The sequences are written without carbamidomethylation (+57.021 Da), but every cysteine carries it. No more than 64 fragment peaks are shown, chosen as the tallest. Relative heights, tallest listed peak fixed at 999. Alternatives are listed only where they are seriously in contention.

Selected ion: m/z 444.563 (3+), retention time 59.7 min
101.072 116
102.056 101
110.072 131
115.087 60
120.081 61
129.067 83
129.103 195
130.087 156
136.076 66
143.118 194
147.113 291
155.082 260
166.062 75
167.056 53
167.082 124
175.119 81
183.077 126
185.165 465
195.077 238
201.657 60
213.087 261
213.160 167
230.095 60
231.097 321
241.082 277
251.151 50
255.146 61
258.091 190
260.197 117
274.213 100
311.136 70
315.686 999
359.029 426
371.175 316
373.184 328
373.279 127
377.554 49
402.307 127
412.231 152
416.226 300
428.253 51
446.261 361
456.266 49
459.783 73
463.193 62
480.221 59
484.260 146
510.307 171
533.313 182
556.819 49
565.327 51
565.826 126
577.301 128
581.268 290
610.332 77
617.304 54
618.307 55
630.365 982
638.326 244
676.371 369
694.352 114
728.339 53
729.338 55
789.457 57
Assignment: GRPTPEITW(diox)SR
Confidence: 0.40
Runners-up: none in contention
Precursor neutral mass: 1330.667 Da
Explained peaks: 175.119 [y_1 +R], 480.221 [y_3 +W(diox)S], 581.268 [y_4 +T], 694.352 [y_5 +I], 412.231 [b_4], 255.146 [b_5^2+ +P], 638.326 [b_6 +E], 463.193 [y_3-NH3], 610.332 [a_6], 102.056 [imm(E)]

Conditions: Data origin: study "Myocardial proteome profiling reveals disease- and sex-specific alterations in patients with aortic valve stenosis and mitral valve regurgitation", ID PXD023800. Source species: Homo sapiens. Left ventricular myocardial biopsies from patients with aortic valve stenosis, mitral valve regurgitation and healthy donor hearts were profiled by label-free proteomics to find disease- and sex-specific protein changes. Individual samples were measured on an Orbitrap Fusion, and a pooled reference peptide mix from all groups was measured on a Q Exactive HF-X. Sample conditions: run type: pooled QC; method: Q Exactive HF-X, label-free data-dependent acquisition, unfractionated. The proteins underwent trypsin digestion. Fragmentation: HCD.